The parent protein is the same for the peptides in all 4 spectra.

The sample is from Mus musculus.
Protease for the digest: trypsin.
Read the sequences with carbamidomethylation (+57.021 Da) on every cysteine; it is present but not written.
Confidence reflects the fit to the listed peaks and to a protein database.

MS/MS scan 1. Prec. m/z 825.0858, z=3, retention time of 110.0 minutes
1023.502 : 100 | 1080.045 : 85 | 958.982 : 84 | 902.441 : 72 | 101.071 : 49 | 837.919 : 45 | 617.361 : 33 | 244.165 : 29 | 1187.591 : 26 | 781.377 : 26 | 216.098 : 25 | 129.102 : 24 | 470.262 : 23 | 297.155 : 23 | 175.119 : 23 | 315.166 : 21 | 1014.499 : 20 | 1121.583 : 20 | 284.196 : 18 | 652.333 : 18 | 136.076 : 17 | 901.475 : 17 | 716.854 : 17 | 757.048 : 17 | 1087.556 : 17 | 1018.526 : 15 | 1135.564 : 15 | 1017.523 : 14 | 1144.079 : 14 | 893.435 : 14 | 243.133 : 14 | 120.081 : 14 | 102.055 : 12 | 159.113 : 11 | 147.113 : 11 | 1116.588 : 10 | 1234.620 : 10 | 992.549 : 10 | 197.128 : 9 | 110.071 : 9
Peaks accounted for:
- 101.071: Imm-Q
- 102.055: Imm-E
- 159.113: a2
- 175.119: y1
- 216.098: internal-SQ
- 243.133: internal-LE
- 297.155: b3-H2O
- 315.166: b3
- 617.361: y5
- 652.333: y11++
- 716.854: y12++
- 781.377: y13++
- 837.919: y14++
- 893.435: y15-H2O++
- 902.441: y15++
- 958.982: y16++
- 1014.499: y17-H2O++
- 1023.502: y17++
- 1080.045: y18++
- 1135.564: y19-NH3++
- 1144.079: y19++
- 1187.591: y20++
Interpretation: VSQLEIELEEERTNADLLSER
Confidence: high, 99%

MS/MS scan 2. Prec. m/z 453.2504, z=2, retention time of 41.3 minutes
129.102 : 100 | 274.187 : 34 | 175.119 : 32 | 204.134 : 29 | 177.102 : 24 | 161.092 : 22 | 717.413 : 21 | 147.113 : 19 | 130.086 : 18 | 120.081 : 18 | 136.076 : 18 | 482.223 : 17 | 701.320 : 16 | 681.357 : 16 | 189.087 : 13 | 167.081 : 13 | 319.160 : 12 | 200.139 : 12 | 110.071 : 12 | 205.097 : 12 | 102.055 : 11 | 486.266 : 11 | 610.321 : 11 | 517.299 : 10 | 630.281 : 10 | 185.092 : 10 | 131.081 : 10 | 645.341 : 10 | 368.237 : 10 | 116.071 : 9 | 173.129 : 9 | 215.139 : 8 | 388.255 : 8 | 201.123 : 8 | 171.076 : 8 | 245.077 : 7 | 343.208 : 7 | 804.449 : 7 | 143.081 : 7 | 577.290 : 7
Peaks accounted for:
- 102.055: Imm-E
- 129.102: y1-H2O
- 130.086: y1-NH3
- 147.113: y1
- 161.092: a2
- 171.076: b2-H2O
- 189.087: b2
- 388.255: y3
- 517.299: y4
- 717.413: y6
- 804.449: y7
Interpretation: TSSLELQK
Confidence: high, 99%

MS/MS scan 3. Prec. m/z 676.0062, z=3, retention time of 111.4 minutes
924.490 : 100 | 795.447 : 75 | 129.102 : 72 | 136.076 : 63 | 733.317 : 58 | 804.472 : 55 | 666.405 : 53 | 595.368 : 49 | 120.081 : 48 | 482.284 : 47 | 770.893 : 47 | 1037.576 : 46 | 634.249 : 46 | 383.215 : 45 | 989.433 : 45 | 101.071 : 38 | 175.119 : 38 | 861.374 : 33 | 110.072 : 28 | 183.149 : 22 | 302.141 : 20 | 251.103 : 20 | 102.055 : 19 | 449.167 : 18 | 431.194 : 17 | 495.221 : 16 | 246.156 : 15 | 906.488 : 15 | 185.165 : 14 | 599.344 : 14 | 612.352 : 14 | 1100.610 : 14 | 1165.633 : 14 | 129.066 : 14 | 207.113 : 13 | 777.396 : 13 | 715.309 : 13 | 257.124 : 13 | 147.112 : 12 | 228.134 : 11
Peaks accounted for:
- 101.071: Imm-Q
- 102.055: Imm-E
- 110.072: Imm-H
- 175.119: y1
- 228.134: internal-VQ
- 246.156: y2
- 257.124: internal-QQ
- 383.215: y3
- 431.194: b7++
- 482.284: y4
- 495.221: b8++
- 595.368: y5
- 634.249: b5
- 666.405: y6
- 715.309: b6-H2O
- 733.317: b6
- 795.447: y7
- 861.374: b7
- 924.490: y8
- 989.433: b8
- 1037.576: y9
- 1165.633: y10
Interpretation: KCESEVQQLEEALVHAR
Confidence: high, 99%

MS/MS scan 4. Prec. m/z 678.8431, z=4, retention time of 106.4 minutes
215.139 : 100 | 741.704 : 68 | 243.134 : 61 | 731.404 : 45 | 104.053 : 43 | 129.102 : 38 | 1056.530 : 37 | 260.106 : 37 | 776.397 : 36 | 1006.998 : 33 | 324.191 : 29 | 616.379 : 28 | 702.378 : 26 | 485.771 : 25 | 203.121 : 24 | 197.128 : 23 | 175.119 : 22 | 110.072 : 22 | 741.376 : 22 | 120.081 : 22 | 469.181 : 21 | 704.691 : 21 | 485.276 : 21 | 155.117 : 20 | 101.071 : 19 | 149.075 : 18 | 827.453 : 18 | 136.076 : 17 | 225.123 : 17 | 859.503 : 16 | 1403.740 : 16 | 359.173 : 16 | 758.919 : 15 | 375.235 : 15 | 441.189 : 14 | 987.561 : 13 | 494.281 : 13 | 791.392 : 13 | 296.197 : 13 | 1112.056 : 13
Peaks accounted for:
- 101.071: Imm-Q
- 104.053: Imm-M
- 110.072: Imm-H
- 175.119: y1
- 215.139: a2
- 225.123: b2-H2O
- 243.134: b2
- 260.106: internal-MQ
- 324.191: b3-H2O
- 359.173: internal-VMQ
- 375.235: y3
- 485.276: y8-H2O++
- 485.771: y8-NH3++
- 494.281: y8++
- 616.379: y5
- 702.378: y12++
- 704.691: y18+++
- 731.404: y6
- 758.919: y13++
- 827.453: y14++
- 859.503: y7
- 987.561: y8
- 1006.998: y17++
- 1056.530: y18++
- 1112.056: y19-NH3++
- 1403.740: y12
Interpretation: ELVMQVDDEHLSLTDQKDQLSLR
Confidence: high, 99%

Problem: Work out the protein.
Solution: Cingulin-like protein 1 (Cgnl1, Q6AW69).

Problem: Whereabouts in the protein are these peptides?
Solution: KCESEVQQLEEALVHAR (864-880), TSSLELQK (962-969), VSQLEIELEEERTNADLLSER (1066-1086), ELVMQVDDEHLSLTDQKDQLSLR (1181-1203).

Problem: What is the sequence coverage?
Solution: Sequence coverage is 5% (69 of 1297 residues).